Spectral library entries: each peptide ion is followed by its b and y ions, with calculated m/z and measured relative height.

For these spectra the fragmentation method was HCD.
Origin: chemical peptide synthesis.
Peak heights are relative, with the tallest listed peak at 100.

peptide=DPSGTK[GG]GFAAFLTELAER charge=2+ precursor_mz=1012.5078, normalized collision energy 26
mz 175.12 abund 6 y1
mz 300.12 abund 1 b3
mz 304.16 abund 3 y2
mz 375.20 abund 4 y3
mz 458.19 abund 6 b5
mz 488.28 abund 5 y4
mz 617.33 abund 6 y5
mz 700.33 abund 18 b6
mz 718.37 abund 9 y6
mz 757.35 abund 7 b7
mz 783.92 abund 9 y13 2+
mz 831.46 abund 10 y7
mz 834.44 abund 8 y14 2+
mz 862.95 abund 16 y15 2+
mz 904.42 abund 10 b8
mz 906.47 abund 26 y16 2+
mz 954.99 abund 100 y17 2+
mz 975.45 abund 9 b9
mz 978.53 abund 18 y8
mz 1046.49 abund 8 b10
mz 1049.56 abund 18 y9
mz 1120.60 abund 22 y10
mz 1193.56 abund 5 b11
mz 1267.67 abund 8 y11
mz 1306.64 abund 5 b12
mz 1324.69 abund 34 y12
mz 1407.69 abund 2 b13
mz 1566.83 abund 6 y13
mz 1649.82 abund 2 b15
mz 1849.90 abund 2 b17

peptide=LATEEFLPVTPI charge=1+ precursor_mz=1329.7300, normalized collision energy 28
mz 229.15 abund 33 y2
mz 286.18 abund 2 b3
mz 330.20 abund 27 y3
mz 415.22 abund 4 b4
mz 526.32 abund 100 y5
mz 544.26 abund 14 b5
mz 691.33 abund 70 b6
mz 804.41 abund 54 b7
mz 901.47 abund 7 b8
mz 1000.53 abund 10 b9
mz 1101.58 abund 15 b10

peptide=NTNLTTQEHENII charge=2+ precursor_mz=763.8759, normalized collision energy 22
mz 132.10 abund 3 y1
mz 216.10 abund 46 b2
mz 245.19 abund 10 y2
mz 330.14 abund 22 b3
mz 443.22 abund 34 b4
mz 544.27 abund 12 b5
mz 625.33 abund 6 y5
mz 641.79 abund 54 b11 2+
mz 656.33 abund 9 y11 2+
mz 698.33 abund 100 b12 2+
mz 754.37 abund 16 y6
mz 882.43 abund 11 y7
mz 902.42 abund 6 b8
mz 983.48 abund 28 y8
mz 1084.53 abund 61 y9
mz 1168.52 abund 5 b10
mz 1197.61 abund 13 y10
mz 1282.57 abund 14 b11
mz 1311.65 abund 18 y11

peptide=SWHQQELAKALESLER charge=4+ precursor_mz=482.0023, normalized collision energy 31
mz 175.12 abund 29 y1
mz 209.13 abund 5 y3 2+
mz 252.64 abund 8 y4 2+
mz 270.12 abund 7 b4 2+
mz 274.12 abund 11 b2
mz 304.16 abund 60 y2
mz 334.15 abund 7 b5 2+
mz 398.67 abund 11 b6 2+
mz 411.18 abund 18 b3
mz 417.25 abund 39 y3
mz 455.21 abund 1 b7 2+
mz 473.27 abund 33 y8 2+
mz 504.28 abund 100 y4
mz 508.79 abund 36 y9 2+
mz 539.24 abund 12 b4
mz 551.30 abund 25 y14 3+
mz 554.78 abund 4 b9 2+
mz 565.33 abund 32 y10 2+
mz 590.30 abund 15 b10 2+
mz 613.32 abund 13 y15 3+
mz 629.85 abund 19 y11 2+
mz 633.32 abund 46 y5
mz 646.84 abund 6 b11 2+
mz 667.29 abund 15 b5
mz 693.88 abund 3 y12 2+
mz 711.36 abund 5 b12 2+
mz 746.40 abund 37 y6
mz 754.88 abund 3 b13 2+
mz 757.91 abund 4 y13 2+
mz 796.34 abund 19 b6
mz 817.44 abund 59 y7
mz 909.42 abund 7 b7
mz 945.54 abund 7 y8
mz 980.46 abund 14 b8
mz 1016.57 abund 4 y9

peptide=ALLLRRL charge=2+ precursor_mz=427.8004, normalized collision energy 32
mz 185.13 abund 100 b2
mz 279.20 abund 25 y4 2+
mz 288.20 abund 25 y2
mz 298.21 abund 25 b3
mz 335.74 abund 38 y5 2+
mz 362.25 abund 25 b6 2+
mz 392.28 abund 12 y6 2+
mz 557.39 abund 25 y4
mz 567.40 abund 25 b5
mz 670.47 abund 12 y5

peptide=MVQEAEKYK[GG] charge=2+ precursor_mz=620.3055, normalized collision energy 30
mz 231.12 abund 63 b2
mz 261.16 abund 42 y1
mz 359.17 abund 50 b3
mz 376.70 abund 6 y5 2+
mz 424.22 abund 54 y2
mz 488.22 abund 22 b4
mz 505.25 abund 32 y7 2+
mz 552.31 abund 54 y3
mz 554.79 abund 15 y8 2+
mz 559.25 abund 10 b5
mz 681.36 abund 58 y4
mz 688.30 abund 3 b6
mz 752.39 abund 93 y5
mz 881.44 abund 100 y6
mz 979.46 abund 12 b8
mz 1009.49 abund 67 y7
mz 1108.56 abund 12 y8

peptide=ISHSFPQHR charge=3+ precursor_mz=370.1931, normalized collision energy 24
mz 156.59 abund 8 y2 2+
mz 175.12 abund 26 y1
mz 201.12 abund 14 b2
mz 269.15 abund 50 y4 2+
mz 312.18 abund 59 y2
mz 335.17 abund 4 b6 2+
mz 338.18 abund 9 b3
mz 342.68 abund 4 y5 2+
mz 386.20 abund 14 y6 2+
mz 399.20 abund 2 b7 2+
mz 425.21 abund 8 b4
mz 440.24 abund 32 y3
mz 454.73 abund 65 y7 2+
mz 498.24 abund 100 y8 2+
mz 537.29 abund 83 y4
mz 572.28 abund 18 b5
mz 669.34 abund 1 b6
mz 684.36 abund 34 y5
mz 771.39 abund 70 y6

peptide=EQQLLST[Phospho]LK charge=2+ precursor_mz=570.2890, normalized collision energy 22
mz 147.11 abund 12 y1
mz 258.11 abund 20 b2
mz 260.20 abund 6 y2
mz 386.17 abund 7 b3
mz 441.21 abund 21 y3
mz 441.74 abund 14 y7 2+
mz 499.25 abund 6 b4
mz 505.77 abund 4 y8 2+
mz 528.24 abund 100 y4
mz 612.34 abund 6 b5
mz 641.33 abund 100 y5
mz 699.37 abund 2 b6
mz 754.41 abund 51 y6
mz 882.47 abund 20 y7
mz 993.47 abund 1 b8

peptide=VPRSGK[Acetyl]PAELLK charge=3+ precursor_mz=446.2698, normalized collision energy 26
mz 147.11 abund 6 y1
mz 260.20 abund 3 y2
mz 334.20 abund 8 b6 2+
mz 335.71 abund 16 y6 2+
mz 373.28 abund 2 y3
mz 382.72 abund 1 b7 2+
mz 418.24 abund 1 b8 2+
mz 482.76 abund 1 b9 2+
mz 497.28 abund 2 b5
mz 502.32 abund 4 y4
mz 570.84 abund 5 y10 2+
mz 619.37 abund 100 y11 2+
mz 667.39 abund 10 b6
mz 670.41 abund 40 y6